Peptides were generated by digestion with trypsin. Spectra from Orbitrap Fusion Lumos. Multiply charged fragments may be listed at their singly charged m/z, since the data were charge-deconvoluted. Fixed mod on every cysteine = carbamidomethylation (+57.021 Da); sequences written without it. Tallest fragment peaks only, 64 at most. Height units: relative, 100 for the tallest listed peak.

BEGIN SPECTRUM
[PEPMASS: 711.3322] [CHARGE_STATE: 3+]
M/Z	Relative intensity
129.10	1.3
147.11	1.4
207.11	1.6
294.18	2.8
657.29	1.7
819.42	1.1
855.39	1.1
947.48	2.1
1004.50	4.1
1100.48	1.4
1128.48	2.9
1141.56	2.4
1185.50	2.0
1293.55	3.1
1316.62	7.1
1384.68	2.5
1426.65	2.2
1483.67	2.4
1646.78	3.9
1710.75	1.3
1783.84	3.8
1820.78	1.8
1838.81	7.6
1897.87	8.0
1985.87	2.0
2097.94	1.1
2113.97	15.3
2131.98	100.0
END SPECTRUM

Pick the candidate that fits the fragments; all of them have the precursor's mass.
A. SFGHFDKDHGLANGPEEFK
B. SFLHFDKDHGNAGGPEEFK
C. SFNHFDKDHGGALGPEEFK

Answer C: SFNHFDKDHGGALGPEEFK. Match counts for b and y ions: 10 for A, 8 for B and 18 for C.

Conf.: 0.99
Interpreted peaks:
y1-H2O 129.10
y1 147.11
a2 207.11
y2 294.18
b12++ 657.29
y7 819.42
b16++ 855.39
y9 947.48
y10 1004.50
a9 1100.48
b9 1128.48
y11 1141.56
b10 1185.50
y13 1384.68
b13 1426.65
b14 1483.67
y15 1646.78
y16 1783.84
b17-H2O 1820.78
b17 1838.81
y17 1897.87
b18 1985.87
parent 2131.98